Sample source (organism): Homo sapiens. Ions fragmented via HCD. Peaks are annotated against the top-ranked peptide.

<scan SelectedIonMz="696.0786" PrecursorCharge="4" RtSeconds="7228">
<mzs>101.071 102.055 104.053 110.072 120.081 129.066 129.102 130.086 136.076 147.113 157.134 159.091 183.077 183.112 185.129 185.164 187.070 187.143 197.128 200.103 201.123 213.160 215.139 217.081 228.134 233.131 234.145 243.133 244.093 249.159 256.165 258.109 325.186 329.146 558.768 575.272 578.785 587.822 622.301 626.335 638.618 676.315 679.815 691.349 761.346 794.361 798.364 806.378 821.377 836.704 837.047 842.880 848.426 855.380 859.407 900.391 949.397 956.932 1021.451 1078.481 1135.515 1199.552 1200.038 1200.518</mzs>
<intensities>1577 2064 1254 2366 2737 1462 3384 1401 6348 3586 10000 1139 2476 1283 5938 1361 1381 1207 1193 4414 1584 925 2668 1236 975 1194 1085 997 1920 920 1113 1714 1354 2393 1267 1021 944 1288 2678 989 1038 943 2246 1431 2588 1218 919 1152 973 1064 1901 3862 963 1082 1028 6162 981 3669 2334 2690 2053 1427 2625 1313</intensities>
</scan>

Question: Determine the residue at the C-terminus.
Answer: Lysine (K).

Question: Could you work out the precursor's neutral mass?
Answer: The expression (m/z − 1.00728) × 4 evaluates to 2780.285 Da.

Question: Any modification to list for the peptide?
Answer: Yes, the peptide has carbamidomethylation on C21.

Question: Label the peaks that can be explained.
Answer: 101.071 -> Imm-Q; 102.055 -> Imm-E; 110.072 -> Imm-H; 129.102 -> y(1)-H2O; 130.086 -> y(1)-NH3; 136.076 -> Imm-Y; 147.113 -> y(1); 157.134 -> a(2); 185.129 -> b(2); 200.103 -> int AQ; 215.139 -> int EL-CO; 228.134 -> int LN; 243.133 -> int EL; 244.093 -> int NE; 256.165 -> b(3); 258.109 -> int QE; 329.146 -> int AQE; 578.785 -> y(9)^2; 622.301 -> y(10)^2; 679.815 -> y(11)^2; 761.346 -> y(12)^2; 842.880 -> y(13)^2; 900.391 -> y(14)^2; 956.932 -> y(15)^2; 1021.451 -> y(16)^2; 1078.481 -> y(17)^2

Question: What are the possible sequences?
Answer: AIAQELNELDYYDSHNVNTRC[Carbamidomethyl]QK
Confidence in the match: 0.99
Lower-ranked matches: nothing close

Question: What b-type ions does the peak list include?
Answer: b2 and b3.

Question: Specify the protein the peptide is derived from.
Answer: Alpha-actinin-4 (ACTN4, O43707), residues 475 to 497.

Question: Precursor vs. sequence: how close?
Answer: Theoretical m/z = 696.0779, thus error = +1.0 ppm.